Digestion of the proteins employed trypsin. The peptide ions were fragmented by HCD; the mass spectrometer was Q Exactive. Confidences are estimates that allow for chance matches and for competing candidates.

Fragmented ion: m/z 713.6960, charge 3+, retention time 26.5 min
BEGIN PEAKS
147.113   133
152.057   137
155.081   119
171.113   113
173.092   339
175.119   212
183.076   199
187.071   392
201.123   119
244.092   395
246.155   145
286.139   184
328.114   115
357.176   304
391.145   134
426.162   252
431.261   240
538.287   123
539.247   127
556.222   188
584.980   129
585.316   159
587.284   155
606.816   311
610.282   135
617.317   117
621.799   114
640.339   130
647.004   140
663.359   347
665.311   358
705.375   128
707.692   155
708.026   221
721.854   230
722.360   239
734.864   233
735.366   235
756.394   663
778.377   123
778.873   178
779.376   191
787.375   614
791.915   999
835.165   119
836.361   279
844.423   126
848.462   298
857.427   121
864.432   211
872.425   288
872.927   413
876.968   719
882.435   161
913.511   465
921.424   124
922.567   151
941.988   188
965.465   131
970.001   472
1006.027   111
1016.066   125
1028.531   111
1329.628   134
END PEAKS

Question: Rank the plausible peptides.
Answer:
1. EAGEGLAWLHLAGEGYPGRR	firm

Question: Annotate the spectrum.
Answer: 173.09 = a2+; 175.12 = y1+; 183.08 = b2-H2O+; 244.09 = internal GEG; 357.18 = internal GEGL; 426.16 = b5-H2O+; 538.29 = y10++; 539.25 = b6-H2O+; 606.82 = y11++; 610.28 = b7-H2O+; 647.00 = y18+++; 663.36 = y12++; 705.38 = y6+; 707.69 = p-H2O+++; 708.03 = p-NH3+++; 756.39 = y13++; 791.92 = y14++; 848.46 = y15++; 876.97 = y16++; 970.00 = y18++